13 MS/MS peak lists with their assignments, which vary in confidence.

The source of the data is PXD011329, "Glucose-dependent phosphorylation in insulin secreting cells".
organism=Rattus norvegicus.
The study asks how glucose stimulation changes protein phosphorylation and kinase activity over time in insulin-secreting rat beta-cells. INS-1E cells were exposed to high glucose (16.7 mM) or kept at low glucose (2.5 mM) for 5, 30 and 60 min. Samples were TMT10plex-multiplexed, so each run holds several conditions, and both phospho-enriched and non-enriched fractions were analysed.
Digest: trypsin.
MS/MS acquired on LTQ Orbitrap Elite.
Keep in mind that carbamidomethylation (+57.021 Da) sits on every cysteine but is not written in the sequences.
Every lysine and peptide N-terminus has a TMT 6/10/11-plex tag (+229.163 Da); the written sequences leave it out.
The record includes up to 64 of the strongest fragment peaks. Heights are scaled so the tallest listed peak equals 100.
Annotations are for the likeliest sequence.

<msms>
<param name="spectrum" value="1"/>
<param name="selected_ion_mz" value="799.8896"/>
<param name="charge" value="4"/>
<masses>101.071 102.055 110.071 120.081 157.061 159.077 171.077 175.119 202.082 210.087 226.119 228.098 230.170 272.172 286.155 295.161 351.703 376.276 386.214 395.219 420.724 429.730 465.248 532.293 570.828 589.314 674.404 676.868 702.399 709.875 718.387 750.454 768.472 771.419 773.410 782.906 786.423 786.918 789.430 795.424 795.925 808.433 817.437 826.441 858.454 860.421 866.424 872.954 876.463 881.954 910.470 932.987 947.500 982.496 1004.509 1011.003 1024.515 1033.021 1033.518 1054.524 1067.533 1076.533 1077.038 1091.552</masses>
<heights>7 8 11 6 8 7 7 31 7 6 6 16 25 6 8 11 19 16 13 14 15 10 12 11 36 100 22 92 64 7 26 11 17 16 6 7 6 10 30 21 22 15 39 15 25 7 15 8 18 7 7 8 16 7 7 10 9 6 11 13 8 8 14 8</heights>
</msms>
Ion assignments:
ion	m/z
y1	175.12
y7	768.47
y10²⁺	570.83
y12²⁺	676.87
y15²⁺	866.42
b3	532.29
b4	589.31
b5	702.40
b6	789.43
b7	876.46
b8	947.50
b10	1091.55
y13-H3PO4²⁺	718.39
y15-H3PO4²⁺	817.44
y16-H3PO4²⁺	881.95
y19-H3PO4²⁺	1004.51
y20-H3PO4²⁺	1033.02
y21-H3PO4²⁺	1076.53
b6-H2O	771.42
b7-H2O	858.45
a5	674.40
internal SA	159.08
internal NS	202.08
Q immonium	101.07
E immonium	102.06
whole tag	230.17
y20-H3PO4²⁺ 13C	1033.52
y21-H3PO4²⁺ 13C	1077.04
Best candidate: TNSGISSASGGSTEPTT[Phospho]PDSERPAQALLR [98%]
Share of listed intensity explained: 64% | Bond coverage: 12 of 28

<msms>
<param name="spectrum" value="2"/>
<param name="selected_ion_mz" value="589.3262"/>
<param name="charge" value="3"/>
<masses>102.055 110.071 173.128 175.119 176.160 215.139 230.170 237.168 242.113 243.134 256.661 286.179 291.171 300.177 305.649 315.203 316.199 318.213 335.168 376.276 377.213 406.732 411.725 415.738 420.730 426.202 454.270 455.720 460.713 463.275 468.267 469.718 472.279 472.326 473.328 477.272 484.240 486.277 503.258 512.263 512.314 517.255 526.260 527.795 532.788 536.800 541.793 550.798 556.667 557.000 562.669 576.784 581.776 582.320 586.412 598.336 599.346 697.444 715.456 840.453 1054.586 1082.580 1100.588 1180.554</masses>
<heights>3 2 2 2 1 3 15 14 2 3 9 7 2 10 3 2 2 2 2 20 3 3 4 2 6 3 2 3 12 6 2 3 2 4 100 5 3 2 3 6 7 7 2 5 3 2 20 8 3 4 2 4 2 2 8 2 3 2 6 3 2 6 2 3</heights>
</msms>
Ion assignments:
ion	m/z
y1	376.28
y2	473.33
y2²⁺	237.17
y3	586.41
y4	715.46
b3²⁺	305.65
b6²⁺	426.20
b7²⁺	469.72
b8²⁺	526.26
b9	1180.55
y4-H2O	697.44
b3-H3PO4	512.31
b3-H3PO4²⁺	256.66
b4-H3PO4	599.35
b4-H3PO4²⁺	300.18
b6-H3PO4²⁺	377.21
b7-H3PO4	840.45
b7-H3PO4²⁺	420.73
b7-H2O²⁺	460.71
b8-H3PO4²⁺	477.27
b8-H2O²⁺	517.26
b9-H3PO4	1082.58
b9-H3PO4²⁺	541.79
b9-H2O²⁺	581.78
b10-H3PO4²⁺	598.34
parent-H3PO4³⁺	556.67
internal LE-CO	215.14
internal SPG	242.11
internal LE	243.13
internal PGSLE	484.24
E immonium	102.06
whole tag	230.17
parent-H3PO4³⁺ 13C	557.00
Best candidate: RGS[Phospho]SPGSLEIPK [95%]
Share of listed intensity explained: 76% | Bond coverage: 7 of 11

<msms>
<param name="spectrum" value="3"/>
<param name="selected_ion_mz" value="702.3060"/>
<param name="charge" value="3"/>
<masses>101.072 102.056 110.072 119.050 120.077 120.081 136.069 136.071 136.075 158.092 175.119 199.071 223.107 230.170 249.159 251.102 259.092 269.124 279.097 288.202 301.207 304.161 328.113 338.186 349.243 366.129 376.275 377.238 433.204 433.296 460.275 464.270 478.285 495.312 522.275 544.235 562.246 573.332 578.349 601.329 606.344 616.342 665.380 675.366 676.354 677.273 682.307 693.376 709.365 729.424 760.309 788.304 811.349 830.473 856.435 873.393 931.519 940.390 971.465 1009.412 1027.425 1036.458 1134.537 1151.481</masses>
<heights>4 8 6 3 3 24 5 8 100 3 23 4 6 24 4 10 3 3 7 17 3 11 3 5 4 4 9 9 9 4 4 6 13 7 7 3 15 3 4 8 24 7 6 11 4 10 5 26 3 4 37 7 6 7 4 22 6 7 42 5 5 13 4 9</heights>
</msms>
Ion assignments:
ion	m/z
y1	175.12
y2	304.16
y3	433.20
y4	562.25
y5	677.27
b1	377.24
b2	478.29
b3	606.34
b4	693.38
b5	856.44
b6	971.47
b7	1134.54
y1-NH3	158.09
y4-H2O	544.24
y6-H3PO4	760.31
y7-H3PO4	873.39
y8-H3PO4	1036.46
y9-H3PO4	1151.48
b2-H2O	460.28
b4-H2O	675.37
b4-NH3	676.35
a1	349.24
a3	578.35
a4	665.38
internal SY-CO	223.11
internal SY	251.10
internal EE	259.09
internal YD	279.10
internal SYD	366.13
Q immonium	101.07
E immonium	102.06
F immonium	120.08
Y immonium	136.08
whole tag	230.17
Best candidate: FTQSYDYLT[Phospho]DEEER [99%]
Share of listed intensity explained: 75% | Bond coverage: 12 of 13

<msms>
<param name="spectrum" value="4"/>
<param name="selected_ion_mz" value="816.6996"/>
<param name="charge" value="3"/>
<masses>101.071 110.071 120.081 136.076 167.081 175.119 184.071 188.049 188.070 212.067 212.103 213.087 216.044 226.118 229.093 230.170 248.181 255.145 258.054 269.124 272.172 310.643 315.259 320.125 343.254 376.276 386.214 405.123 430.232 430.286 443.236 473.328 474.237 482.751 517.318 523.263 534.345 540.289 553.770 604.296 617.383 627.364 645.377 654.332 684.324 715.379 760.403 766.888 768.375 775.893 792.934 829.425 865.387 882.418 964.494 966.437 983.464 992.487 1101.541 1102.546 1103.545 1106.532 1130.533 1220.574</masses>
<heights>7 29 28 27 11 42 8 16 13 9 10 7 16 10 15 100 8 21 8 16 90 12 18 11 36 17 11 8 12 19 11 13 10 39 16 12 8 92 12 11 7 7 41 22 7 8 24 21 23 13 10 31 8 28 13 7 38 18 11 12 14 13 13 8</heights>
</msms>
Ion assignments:
ion	m/z
y1	175.12
y2	272.17
y3	386.21
y4	443.24
y5	540.29
y6	654.33
y7	768.38
y8	882.42
y9	983.46
y10	1130.53
b1	343.25
b2	430.29
b3	517.32
b4	645.38
b5	760.40
y2-NH3	255.15
y5-NH3	523.26
y8-NH3	865.39
y9-NH3	966.44
b4-H2O	627.36
b6-H3PO4	829.43
b7-H3PO4	992.49
b8-H3PO4	1106.53
b9-H3PO4	1220.57
a1	315.26
a4	617.38
internal NP	212.10
internal NN	229.09
internal NPG	269.12
Q immonium	101.07
F immonium	120.08
Y immonium	136.08
whole tag	230.17
Best candidate: LSSQDS[Phospho]YNNFTNNNPGNPR [99%]
Share of listed intensity explained: 68% | Bond coverage: 15 of 18

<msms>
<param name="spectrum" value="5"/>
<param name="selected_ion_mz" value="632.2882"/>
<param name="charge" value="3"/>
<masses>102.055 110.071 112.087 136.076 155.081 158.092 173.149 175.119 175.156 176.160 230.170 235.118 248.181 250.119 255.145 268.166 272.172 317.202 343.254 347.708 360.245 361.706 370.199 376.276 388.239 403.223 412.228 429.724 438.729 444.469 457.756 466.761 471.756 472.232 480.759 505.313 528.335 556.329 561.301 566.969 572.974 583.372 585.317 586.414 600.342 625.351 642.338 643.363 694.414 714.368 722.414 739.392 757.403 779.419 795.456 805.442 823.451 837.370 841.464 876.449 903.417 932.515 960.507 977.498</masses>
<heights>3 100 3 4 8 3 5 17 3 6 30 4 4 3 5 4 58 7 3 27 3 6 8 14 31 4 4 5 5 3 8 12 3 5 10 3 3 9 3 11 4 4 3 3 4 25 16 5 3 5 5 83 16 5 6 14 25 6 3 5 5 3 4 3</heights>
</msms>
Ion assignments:
ion	m/z
y1	175.12
y2	272.17
y7	837.37
b1	317.20
b2	388.24
b4	556.33
y1-NH3	158.09
y2-NH3	255.15
y4-H3PO4	472.23
y5-H3PO4	585.32
y6-H3PO4	642.34
y7-H3PO4	739.39
y7-H3PO4²⁺	370.20
y8-H3PO4	876.45
y8-H3PO4²⁺	438.73
y9-H3PO4	977.50
b5-H3PO4	625.35
b7-H3PO4	823.45
b7-H2O	903.42
b8-H3PO4	960.51
b8-H3PO4²⁺	480.76
a2	360.25
a4	528.34
internal PG	155.08
internal HP	235.12
internal PGL	268.17
H immonium	110.07
R-NH3 immonium	112.09
whole tag	230.17
Best candidate: SAPAS[Phospho]PTHPGLMS[Phospho]PR [98%]
Share of listed intensity explained: 70% | Bond coverage: 6 of 14

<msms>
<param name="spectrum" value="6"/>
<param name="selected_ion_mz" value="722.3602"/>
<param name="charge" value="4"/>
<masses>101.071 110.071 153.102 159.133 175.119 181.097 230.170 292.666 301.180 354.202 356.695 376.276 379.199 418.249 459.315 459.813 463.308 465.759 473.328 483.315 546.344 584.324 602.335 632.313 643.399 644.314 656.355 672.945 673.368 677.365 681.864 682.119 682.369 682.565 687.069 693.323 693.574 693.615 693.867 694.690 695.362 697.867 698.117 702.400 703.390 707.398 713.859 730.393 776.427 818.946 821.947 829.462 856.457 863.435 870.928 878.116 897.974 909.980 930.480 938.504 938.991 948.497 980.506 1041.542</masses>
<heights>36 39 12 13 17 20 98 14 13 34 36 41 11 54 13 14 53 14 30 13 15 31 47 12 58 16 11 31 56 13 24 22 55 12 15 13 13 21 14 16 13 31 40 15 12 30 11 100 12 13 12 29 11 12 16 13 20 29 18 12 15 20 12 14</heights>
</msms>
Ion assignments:
ion	m/z
y1	376.28
y2	463.31
y4	707.40
y4²⁺	354.20
b2	418.25
b4	602.34
b5	730.39
b6	829.46
b13²⁺	909.98
y3-CH4SO	546.34
y4-CH4SO	643.40
b4-H2O	584.32
a5	702.40
parent-H3PO4⁴⁺	697.87
Q immonium	101.07
H immonium	110.07
whole tag	230.17
parent-H3PO4⁴⁺ 13C	698.12
Best candidate: STPSQVTSAEEKDGHS[Phospho]PM[Oxidation]SK [98%]
Share of listed intensity explained: 49% | Bond coverage: 8 of 19

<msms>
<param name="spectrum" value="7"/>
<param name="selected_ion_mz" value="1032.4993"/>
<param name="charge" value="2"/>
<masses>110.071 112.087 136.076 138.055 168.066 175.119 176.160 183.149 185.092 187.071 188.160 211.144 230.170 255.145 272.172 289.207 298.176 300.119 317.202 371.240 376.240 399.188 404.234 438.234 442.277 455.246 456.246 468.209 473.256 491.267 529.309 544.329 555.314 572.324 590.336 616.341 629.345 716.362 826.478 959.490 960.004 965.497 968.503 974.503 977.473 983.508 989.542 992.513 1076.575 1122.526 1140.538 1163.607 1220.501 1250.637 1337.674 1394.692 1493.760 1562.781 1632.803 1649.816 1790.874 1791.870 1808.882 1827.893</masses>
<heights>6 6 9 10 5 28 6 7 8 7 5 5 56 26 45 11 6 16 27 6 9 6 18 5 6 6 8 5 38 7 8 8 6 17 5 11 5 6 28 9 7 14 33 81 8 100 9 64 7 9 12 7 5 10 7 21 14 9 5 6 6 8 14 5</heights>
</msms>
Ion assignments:
ion	m/z
y1	175.12
y2	272.17
y3	371.24
y4	442.28
y5	529.31
y6	616.34
y8	826.48
y9	989.54
y10	1076.58
y11	1163.61
y12	1250.64
y13	1337.67
y14	1394.69
y15	1493.76
b1	317.20
b2	404.23
y2-NH3	255.15
y16-H3PO4	1562.78
y17-H3PO4	1649.82
b3-H3PO4	473.26
b4-H3PO4	572.32
b5-H3PO4	629.35
b9-H3PO4	977.47
b10-H3PO4	1140.54
b10-H2O	1220.50
a1	289.21
a2	376.24
parent-H3PO4²⁺	983.51
internal PI-CO	183.15
internal PI	211.14
internal PIS	298.18
internal PISSA	456.25
internal PISSAV	555.31
R-NH3 immonium	112.09
Y immonium	136.08
whole tag	230.17
Best candidate: SSS[Phospho]VGSSSSYPISSAVPR [98%]
Share of listed intensity explained: 62% | Bond coverage: 16 of 17 | Source protein: Plectin (Plec, P30427)

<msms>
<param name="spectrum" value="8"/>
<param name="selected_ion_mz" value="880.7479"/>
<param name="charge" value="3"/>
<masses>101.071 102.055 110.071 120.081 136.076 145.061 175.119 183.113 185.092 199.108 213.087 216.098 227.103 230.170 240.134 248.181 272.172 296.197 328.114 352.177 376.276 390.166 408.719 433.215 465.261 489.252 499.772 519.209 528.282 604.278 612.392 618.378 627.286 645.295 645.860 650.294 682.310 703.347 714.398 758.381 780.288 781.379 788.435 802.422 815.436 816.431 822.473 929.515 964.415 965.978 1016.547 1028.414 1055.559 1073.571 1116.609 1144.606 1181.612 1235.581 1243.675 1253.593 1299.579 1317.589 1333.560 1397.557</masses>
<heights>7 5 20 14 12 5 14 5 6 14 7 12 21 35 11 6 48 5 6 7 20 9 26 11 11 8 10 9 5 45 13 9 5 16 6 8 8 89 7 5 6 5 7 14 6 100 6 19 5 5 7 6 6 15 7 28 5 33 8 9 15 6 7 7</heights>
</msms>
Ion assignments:
ion	m/z
y1	175.12
y2	272.17
y6	780.29
y11	1397.56
b3	489.25
b4	604.28
b5	703.35
b6	816.43
b7	929.52
b8	1016.55
b9	1073.57
b10	1144.61
b11	1243.68
y6-H3PO4	682.31
y7-H3PO4	781.38
y11-H3PO4	1299.58
y11-CH4SO	1333.56
y11-H3PO4²⁺	650.29
b9-H2O	1055.56
a6	788.44
a10	1116.61
internal SG	145.06
internal PE-CO	199.11
internal SGA	216.10
internal PE	227.10
internal PEY	390.17
internal PEYE	519.21
E immonium	102.06
H immonium	110.07
Y immonium	136.08
whole tag	230.17
Best candidate: GSDDVLLSGAVPEYEVGHM[Oxidation]S[Phospho]PR [99%]
Share of listed intensity explained: 66% | Bond coverage: 12 of 21 | Source protein: Biorientation of chromosomes in cell division 1-like 1 (Bod1l1, M0RC54)

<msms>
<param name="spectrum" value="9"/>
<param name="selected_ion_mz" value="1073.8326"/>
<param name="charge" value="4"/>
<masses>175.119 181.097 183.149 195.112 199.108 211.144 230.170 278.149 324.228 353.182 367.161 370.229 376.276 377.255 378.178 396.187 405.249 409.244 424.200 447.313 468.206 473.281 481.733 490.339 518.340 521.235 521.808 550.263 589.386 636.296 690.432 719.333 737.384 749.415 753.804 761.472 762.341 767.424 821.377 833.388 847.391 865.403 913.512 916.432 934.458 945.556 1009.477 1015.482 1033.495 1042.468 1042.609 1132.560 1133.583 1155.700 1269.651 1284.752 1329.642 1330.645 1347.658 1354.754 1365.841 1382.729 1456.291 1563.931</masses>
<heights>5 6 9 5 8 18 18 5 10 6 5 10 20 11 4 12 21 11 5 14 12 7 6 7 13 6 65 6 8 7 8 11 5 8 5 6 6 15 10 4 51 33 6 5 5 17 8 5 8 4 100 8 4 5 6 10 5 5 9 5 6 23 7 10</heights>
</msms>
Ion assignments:
ion	m/z
y1	376.28
y2	447.31
y4	589.39
y5	690.43
y6	761.47
y8	945.56
y8²⁺	473.28
y9	1042.61
y9²⁺	521.81
y10	1155.70
y12	1365.84
y14	1563.93
b2	468.21
b4	636.30
b6	865.40
b10	1269.65
b11	1382.73
b2-H3PO4	370.23
b5-H2O	719.33
b6-H3PO4	767.42
b6-H2O	847.39
b11-H3PO4	1284.75
internal PT-H2O	181.10
internal PL-CO	183.15
internal PP	195.11
internal PT	199.11
internal PL	211.14
internal PLL	324.23
internal PPSA	353.18
internal PGPD	367.16
internal PPSN	396.19
internal PPPL	405.25
internal PTPL	409.24
internal PPSNPG	550.26
whole tag	230.17
Best candidate: AS[Phospho]PATQPPPLLPPSNPGPDATVVGSAPTPLLPPSATAAAK [90%]
Share of listed intensity explained: 76% | Bond coverage: 15 of 39 | Source protein: KH domain-containing, RNA-binding, signal transduction-associated protein 1 (Khdrbs1, Q91V33)

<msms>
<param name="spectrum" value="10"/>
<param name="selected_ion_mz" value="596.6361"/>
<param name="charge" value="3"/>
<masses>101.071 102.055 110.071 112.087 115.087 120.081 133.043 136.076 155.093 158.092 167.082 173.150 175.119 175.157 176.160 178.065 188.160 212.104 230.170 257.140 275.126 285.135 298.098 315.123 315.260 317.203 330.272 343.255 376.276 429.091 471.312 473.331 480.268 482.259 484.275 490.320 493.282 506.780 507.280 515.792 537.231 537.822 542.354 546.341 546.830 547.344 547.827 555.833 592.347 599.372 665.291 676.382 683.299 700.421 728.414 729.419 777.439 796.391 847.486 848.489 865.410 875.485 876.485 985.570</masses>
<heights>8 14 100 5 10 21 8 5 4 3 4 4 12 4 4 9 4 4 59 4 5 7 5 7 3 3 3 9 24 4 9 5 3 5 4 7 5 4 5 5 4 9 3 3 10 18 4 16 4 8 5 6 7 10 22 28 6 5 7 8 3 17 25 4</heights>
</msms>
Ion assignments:
ion	m/z
y1	376.28
y3	490.32
y4	547.34
y5	676.38
y6	777.44
b1	317.20
b4	683.30
b5	796.39
b3-H2O	537.23
b4-H2O	665.29
b6-H2O	865.41
Q immonium	101.07
E immonium	102.06
whole tag	230.17
Best candidate: SAS[Phospho]QLSQTEGGGK [80%]; S[Phospho]ASQLSQTEGGGK [10%]
Too few site-determining ions to place the modification firmly.
Source protein: Regulating synaptic membrane exocytosis protein 2 (Rims2, Q9JIS1)

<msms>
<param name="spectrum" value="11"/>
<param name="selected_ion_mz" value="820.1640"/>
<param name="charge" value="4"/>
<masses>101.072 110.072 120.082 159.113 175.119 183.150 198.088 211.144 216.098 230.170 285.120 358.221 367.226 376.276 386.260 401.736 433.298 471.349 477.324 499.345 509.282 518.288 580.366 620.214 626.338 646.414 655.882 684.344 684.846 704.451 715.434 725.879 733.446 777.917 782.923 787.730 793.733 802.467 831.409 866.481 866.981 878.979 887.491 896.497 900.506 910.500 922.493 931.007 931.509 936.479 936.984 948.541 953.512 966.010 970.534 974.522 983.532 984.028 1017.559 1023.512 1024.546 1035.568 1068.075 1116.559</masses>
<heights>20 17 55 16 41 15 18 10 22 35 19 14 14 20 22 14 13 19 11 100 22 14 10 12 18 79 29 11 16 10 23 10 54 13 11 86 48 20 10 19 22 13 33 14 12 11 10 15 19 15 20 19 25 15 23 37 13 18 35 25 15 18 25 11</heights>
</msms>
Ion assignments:
ion	m/z
y1	175.12
b2	386.26
b3	499.35
b4	646.41
b5	733.45
b7	948.54
b8	1035.57
y5-H3PO4	626.34
y13-H3PO4²⁺	831.41
y15-H3PO4²⁺	936.48
y17-H3PO4²⁺	1023.51
y19-H3PO4²⁺	1116.56
b5-H2O	715.43
b6-H2O	802.47
b7-NH3	931.51
b8-H2O	1017.56
a3	471.35
Q immonium	101.07
F immonium	120.08
whole tag	230.17
y15-H3PO4²⁺ 13C	936.98
Best candidate: VGIFSSQSVSSPLLETVQQRT[Phospho]PS[Phospho]RER [60%]; VGIFSSQSVSS[Phospho]PLLETVQQRTPS[Phospho]RER [10%]; VGIFSSQSVSSPLLET[Phospho]VQQRTPS[Phospho]RER [10%]; something else [20%]
Too few site-determining ions to place the modification firmly.
Source protein: Serine/arginine repetitive matrix 2 (Srrm2, A0A8I6A2Y2)

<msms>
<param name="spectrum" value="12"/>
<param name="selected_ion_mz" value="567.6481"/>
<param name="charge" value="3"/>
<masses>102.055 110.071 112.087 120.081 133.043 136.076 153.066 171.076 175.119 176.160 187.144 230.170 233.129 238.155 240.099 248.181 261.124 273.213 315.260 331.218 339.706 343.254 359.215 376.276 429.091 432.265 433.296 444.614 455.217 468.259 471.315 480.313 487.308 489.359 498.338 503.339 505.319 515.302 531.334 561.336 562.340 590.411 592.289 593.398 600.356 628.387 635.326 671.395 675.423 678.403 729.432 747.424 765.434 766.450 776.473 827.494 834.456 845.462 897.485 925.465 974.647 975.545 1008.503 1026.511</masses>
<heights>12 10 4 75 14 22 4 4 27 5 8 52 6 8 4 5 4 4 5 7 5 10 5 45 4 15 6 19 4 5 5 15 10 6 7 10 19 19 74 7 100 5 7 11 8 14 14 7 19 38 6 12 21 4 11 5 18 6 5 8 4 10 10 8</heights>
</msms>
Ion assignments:
ion	m/z
y1	376.28
y2	505.32
y3	562.34
y4	675.42
y5	776.47
b1	331.22
b2	432.27
b3	531.33
b4	678.40
b5	765.43
b6	925.47
b7	1026.51
y2-H2O	487.31
b5-H2O	747.42
b7-H2O	1008.50
a3	503.34
E immonium	102.06
F immonium	120.08
C(cam) immonium	133.04
whole tag	230.17
Best candidate: TTVFSCTLGEK [99%]
Share of listed intensity explained: 61% | Bond coverage: 10 of 10 | Source protein: Fatty acid-binding protein 5 (Fabp5, P55053)

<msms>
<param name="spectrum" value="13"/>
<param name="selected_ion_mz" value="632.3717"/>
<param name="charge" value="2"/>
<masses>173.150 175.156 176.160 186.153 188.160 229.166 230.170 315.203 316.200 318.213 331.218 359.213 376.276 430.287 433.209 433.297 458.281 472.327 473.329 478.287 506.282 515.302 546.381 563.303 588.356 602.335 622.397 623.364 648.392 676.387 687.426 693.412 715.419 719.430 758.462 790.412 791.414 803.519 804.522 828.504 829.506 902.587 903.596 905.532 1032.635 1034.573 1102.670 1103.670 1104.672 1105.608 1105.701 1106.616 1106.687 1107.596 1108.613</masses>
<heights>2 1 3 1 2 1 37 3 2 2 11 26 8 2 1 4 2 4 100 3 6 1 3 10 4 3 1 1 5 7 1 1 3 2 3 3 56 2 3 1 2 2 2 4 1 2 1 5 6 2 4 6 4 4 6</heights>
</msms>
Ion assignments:
ion	m/z
y1	376.28
y2	473.33
y3	588.36
y5	758.46
y6	905.53
b1	359.21
b2	506.28
b3	563.30
b4	676.39
b5	791.41
a1	331.22
a2	478.29
a4	648.39
parent-H2O²⁺	623.36
internal FGID	433.21
whole tag	230.17
Best candidate: EFGIDPK [99%]
Share of listed intensity explained: 74% | Bond coverage: 6 of 6 | Source protein: Glucose-6-phosphate isomerase (Gpi, Q6P6V0)